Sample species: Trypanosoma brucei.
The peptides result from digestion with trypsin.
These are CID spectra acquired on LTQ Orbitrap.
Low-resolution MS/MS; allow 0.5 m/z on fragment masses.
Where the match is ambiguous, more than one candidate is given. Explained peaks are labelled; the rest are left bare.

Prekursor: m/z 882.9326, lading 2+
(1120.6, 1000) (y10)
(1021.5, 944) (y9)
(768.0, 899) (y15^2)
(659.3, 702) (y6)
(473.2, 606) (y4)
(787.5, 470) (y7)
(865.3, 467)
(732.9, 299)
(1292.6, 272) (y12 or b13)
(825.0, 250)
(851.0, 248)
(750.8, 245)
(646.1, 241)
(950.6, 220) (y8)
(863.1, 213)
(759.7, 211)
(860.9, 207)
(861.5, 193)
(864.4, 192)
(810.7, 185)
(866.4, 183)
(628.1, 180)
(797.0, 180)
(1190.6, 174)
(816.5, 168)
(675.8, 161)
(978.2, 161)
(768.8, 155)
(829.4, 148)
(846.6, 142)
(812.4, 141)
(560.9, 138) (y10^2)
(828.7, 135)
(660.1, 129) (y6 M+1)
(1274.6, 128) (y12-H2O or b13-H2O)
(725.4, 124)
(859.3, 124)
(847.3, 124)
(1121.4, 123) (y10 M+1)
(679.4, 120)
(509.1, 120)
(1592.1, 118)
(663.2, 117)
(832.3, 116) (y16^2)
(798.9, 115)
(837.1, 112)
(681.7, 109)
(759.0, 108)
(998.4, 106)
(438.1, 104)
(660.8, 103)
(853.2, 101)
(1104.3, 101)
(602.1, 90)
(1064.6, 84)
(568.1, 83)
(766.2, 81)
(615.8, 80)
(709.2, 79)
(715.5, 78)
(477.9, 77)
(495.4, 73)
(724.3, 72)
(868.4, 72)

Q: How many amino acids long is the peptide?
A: It has 17 residues.

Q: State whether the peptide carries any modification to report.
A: No reportable modification.

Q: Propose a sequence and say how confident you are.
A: TEANGGDVAYKGEGQLR (near certain, 99%)

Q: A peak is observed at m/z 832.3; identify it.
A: m/z 832.3: y16^2, the last 16 residues (EANGGDVAYKGEGQLR), charge 2+.

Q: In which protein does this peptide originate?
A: tyrosine--tRNA ligase (Tb07.28B13.380, Q57WH7), residues 626 to 642.

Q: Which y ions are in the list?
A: y4, y6, y7, y8, y9, y10, y15 and y16.